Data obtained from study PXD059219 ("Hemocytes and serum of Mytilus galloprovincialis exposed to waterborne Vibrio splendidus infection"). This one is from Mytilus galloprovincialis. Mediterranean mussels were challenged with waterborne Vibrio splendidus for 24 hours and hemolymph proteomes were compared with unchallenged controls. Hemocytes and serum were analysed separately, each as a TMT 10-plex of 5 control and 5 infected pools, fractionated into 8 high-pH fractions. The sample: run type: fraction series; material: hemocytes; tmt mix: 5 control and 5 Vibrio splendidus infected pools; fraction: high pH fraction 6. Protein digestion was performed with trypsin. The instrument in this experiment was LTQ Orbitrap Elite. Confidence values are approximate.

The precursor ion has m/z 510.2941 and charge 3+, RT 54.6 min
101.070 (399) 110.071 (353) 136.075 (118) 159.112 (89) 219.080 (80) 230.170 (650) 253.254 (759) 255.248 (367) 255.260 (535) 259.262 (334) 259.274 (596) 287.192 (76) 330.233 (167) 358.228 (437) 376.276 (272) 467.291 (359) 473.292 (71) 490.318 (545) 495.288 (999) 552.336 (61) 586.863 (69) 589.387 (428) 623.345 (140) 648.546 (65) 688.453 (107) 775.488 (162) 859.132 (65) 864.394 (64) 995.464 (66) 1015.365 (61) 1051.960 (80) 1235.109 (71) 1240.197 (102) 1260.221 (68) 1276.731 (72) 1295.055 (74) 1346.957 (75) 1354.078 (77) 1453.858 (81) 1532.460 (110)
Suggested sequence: (+229.16)-GAHQMSVVNK(+229.16)
Probability: 0.99
Chemical formula: C60[13C]8H115N17[15N]2O18S
Theoretical neutral mass: 1527.8597 Da
Share of listed intensity explained: 56%
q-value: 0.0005
Source protein: Actin-interacting protein 1 (MGAL_10B076930, A0A8B6HDB4)
Protein positions: 566-575
Residues whose order the peaks leave open: none
Assignments: 101.070 -> Imm-Q; 110.071 -> Imm-H; 219.080 -> MS internal; 230.170 -> cleaved tag; 287.192 -> b1; 330.233 -> a2; 358.228 -> b2; 376.276 -> y1; 467.291 -> a3; 473.292 -> y2-17; 490.318 -> y2; 495.288 -> b3; 589.387 -> y3; 623.345 -> b4; 688.453 -> y4; 775.488 -> y5